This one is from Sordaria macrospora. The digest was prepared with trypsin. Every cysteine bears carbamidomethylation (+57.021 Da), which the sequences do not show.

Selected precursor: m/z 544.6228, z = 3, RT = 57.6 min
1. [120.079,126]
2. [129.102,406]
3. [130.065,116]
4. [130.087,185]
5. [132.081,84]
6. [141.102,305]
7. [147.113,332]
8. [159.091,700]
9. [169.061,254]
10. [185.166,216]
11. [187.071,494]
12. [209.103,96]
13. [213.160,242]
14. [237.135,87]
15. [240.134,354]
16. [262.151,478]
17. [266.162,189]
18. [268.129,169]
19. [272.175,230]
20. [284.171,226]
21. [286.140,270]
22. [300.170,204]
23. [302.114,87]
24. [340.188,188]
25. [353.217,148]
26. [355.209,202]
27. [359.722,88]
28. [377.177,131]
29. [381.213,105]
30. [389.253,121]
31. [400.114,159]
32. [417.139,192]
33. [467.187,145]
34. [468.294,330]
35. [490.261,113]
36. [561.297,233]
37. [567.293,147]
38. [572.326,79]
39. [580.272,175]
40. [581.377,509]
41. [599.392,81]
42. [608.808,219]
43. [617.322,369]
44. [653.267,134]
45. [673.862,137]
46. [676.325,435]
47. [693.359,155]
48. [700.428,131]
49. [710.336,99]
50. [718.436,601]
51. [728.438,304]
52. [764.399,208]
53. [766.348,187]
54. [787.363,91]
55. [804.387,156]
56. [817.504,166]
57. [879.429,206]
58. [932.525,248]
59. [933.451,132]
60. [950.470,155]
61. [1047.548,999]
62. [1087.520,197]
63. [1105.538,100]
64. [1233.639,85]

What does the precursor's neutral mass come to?
It is 1630.847 Da, since (m/z − 1.00728) × 3 gives that value.

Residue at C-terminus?
Lysine, K.

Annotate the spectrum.
y1 at 147.113, y2 at 284.171, y3 at 355.209, y4 at 468.294, y5 at 581.377, y6 at 718.436, y6²⁺ at 359.722, y7 at 817.504, y8 at 932.525, y10 at 1233.639, y10²⁺ at 617.322, y11²⁺ at 673.862, b2 at 187.071, b3 at 286.140, y1-H2O at 129.102, y1-NH3 at 130.087, y2-H2O at 266.162, y10-NH3²⁺ at 608.808, b2-H2O at 169.061, b3-H2O at 268.129, b4-H2O at 381.213, b5-H2O at 567.293, VL-CO internal at 185.166, AH internal at 209.103, VL internal at 213.160, VH internal at 237.135, LW-CO internal at 272.175, LW internal at 300.170, WD internal at 302.114, WDD internal at 417.139, DDVH internal at 467.187, W immonium at 159.091

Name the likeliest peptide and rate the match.
EGVLWDDVHLLAHK (very high, 99%)
Looks chimeric with: KIFPLEVQDAIDSR, 3+, precursor 544.30. Ions: y2 at 262.151, y3 at 377.177, b3 at 389.253, y4 at 490.261, y5 at 561.297, b5 at 599.392, y6 at 676.325, b6 at 728.438, y7 at 804.387